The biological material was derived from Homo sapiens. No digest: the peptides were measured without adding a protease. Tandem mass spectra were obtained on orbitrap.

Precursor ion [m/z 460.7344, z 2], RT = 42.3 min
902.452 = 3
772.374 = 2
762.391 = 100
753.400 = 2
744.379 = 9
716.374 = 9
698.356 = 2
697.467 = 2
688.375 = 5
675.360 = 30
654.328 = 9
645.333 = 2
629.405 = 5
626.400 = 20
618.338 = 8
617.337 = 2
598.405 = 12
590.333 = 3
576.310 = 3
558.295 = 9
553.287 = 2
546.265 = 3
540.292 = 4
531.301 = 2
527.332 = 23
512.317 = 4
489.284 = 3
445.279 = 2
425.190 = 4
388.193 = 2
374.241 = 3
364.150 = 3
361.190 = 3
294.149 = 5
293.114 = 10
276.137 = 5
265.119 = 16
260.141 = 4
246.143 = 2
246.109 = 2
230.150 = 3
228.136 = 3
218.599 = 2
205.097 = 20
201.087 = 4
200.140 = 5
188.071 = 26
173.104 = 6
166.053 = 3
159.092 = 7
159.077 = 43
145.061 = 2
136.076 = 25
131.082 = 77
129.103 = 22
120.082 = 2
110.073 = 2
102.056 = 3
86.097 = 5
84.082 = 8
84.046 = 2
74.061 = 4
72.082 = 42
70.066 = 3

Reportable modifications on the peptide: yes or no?
Negative.

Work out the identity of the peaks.
72.08 -> Imm-V | 131.08 -> a2 | 145.06 -> internal SG | 159.08 -> b2 | 159.09 -> Imm-W | 205.10 -> y1 | 246.11 -> b3 | 265.12 -> b6-NH3++ | 276.14 -> y2 | 388.19 -> internal SGSR | 531.30 -> y4 | 546.27 -> b6 | 617.34 -> a7 | 618.34 -> y5 | 645.33 -> b7 | 675.36 -> y6 | 688.38 -> a8 | 698.36 -> b8-H2O | 716.37 -> b8 | 744.38 -> y7-H2O | 762.39 -> y7

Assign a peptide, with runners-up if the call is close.
  SASGSRVAW	99%

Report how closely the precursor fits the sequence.
Theoretical m/z 460.7329; mass error +3.3 ppm.

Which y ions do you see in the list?
y1, y2, y4, y5, y6 and y7.

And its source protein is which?
Actin-related protein 2/3 complex subunit 1B (ARPC1B, O15143), residues 211 to 219.